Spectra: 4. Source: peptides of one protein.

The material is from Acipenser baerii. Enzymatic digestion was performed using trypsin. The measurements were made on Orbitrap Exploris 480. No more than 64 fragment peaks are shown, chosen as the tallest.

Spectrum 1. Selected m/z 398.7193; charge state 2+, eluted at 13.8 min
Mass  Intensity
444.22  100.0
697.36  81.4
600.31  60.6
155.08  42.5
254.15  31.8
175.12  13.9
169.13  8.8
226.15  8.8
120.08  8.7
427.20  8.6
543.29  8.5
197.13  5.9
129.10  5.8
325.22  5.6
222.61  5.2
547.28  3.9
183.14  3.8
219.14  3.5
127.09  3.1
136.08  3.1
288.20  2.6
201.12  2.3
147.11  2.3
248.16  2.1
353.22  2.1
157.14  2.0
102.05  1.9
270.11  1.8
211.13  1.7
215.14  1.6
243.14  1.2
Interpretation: VPGVPGDR
Assignment confidence: 0.99
Peak assignments:
- 127.09: internal-PG-CO
- 155.08: internal-PG
- 169.13: a2
- 175.12: y1
- 197.13: b2
- 222.61: y4^2+
- 254.15: b3
- 270.11: internal-PGD
- 325.22: a4
- 353.22: b4
- 427.20: y4-NH3
- 444.22: y4
- 543.29: y5
- 600.31: y6
- 697.36: y7

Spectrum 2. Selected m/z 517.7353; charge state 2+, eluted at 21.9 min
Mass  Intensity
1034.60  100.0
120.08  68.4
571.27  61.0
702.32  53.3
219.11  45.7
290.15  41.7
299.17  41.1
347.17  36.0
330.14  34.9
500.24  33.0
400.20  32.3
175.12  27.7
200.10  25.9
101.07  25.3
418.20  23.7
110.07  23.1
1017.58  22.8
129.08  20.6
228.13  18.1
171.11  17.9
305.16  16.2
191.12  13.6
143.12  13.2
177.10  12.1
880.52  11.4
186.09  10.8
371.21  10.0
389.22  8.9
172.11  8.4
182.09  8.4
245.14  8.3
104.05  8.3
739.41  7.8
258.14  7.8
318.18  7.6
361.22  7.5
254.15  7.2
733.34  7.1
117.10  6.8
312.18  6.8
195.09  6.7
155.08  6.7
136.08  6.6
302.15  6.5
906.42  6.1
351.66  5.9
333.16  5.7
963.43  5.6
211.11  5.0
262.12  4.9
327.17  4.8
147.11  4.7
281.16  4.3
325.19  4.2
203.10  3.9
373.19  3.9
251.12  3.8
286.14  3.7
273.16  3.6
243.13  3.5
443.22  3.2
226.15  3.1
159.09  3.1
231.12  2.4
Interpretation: AGGFMAGMHR
Assignment confidence: 0.99
Peak assignments:
- 101.07: a2
- 104.05: imm. M
- 110.07: imm. H
- 120.08: imm. F
- 175.12: y1
- 186.09: b3
- 262.12: internal-GGF
- 286.14: y5^2+
- 305.16: a4
- 312.18: y2
- 333.16: b4
- 351.66: y6^2+
- 443.22: y3
- 500.24: y4
- 571.27: y5
- 702.32: y6
- 906.42: y8
- 963.43: y9

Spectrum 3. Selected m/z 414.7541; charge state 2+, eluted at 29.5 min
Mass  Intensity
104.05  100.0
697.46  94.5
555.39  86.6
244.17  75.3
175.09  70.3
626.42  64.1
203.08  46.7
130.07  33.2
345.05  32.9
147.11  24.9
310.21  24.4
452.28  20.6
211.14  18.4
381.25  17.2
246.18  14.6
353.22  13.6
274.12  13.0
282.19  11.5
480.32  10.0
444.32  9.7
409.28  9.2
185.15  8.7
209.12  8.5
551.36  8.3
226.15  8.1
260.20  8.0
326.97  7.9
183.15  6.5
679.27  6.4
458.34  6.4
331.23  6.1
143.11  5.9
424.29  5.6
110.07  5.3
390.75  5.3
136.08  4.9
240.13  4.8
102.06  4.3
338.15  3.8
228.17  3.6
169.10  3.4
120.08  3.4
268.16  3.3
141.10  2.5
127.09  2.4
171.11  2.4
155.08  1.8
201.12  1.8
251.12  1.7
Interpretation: MAAPLVVK
Assignment confidence: 0.99
Peak assignments:
- 104.05: imm. M
- 141.10: internal-AP-CO
- 147.11: y1
- 169.10: internal-AP
- 175.09: a2
- 183.15: internal-PL-CO
- 203.08: b2
- 211.14: internal-PL
- 228.17: y2-H2O
- 240.13: internal-AAP
- 246.18: y2
- 274.12: b3
- 310.21: internal-PLV
- 409.28: internal-PLVV
- 458.34: y4
- 555.39: y5
- 626.42: y6
- 697.46: y7

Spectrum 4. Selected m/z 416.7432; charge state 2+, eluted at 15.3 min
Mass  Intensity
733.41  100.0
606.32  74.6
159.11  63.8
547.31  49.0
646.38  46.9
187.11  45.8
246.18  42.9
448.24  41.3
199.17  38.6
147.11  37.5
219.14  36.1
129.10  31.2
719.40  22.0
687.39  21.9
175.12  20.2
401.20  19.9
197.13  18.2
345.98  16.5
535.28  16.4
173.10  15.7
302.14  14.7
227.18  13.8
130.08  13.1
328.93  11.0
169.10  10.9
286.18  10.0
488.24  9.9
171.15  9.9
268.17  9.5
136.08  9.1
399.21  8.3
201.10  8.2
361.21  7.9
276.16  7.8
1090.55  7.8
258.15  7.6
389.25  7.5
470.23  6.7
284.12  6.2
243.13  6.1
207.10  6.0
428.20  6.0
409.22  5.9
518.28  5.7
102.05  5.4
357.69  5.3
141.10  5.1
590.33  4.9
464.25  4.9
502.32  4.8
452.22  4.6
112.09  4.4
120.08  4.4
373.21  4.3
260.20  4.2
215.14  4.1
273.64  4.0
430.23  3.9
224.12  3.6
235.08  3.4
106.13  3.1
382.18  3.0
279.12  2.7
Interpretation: VSVVSDVK
Assignment confidence: 0.99
Peak assignments:
- 129.10: y1-H2O
- 147.11: y1
- 159.11: a2
- 169.10: b2-H2O
- 187.11: b2
- 246.18: y2
- 268.17: b3-H2O
- 284.12: internal-VSD-H2O
- 286.18: b3
- 302.14: internal-VSD
- 361.21: y3
- 373.21: internal-SVVS
- 401.20: internal-VVSD
- 430.23: y4-H2O
- 448.24: y4
- 547.31: y5
- 646.38: y6
- 733.41: y7

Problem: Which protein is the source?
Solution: Aminopeptidase W07G4.4 (lap-2, A0AAD8CPG9, Acipenser oxyrinchus).

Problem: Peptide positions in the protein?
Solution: VPGVPGDR (62-69), MAAPLVVK (190-197), VSVVSDVK (210-217), AGGFMAGMHR (276-285).

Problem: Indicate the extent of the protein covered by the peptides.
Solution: 34 out of 515 residues (7%).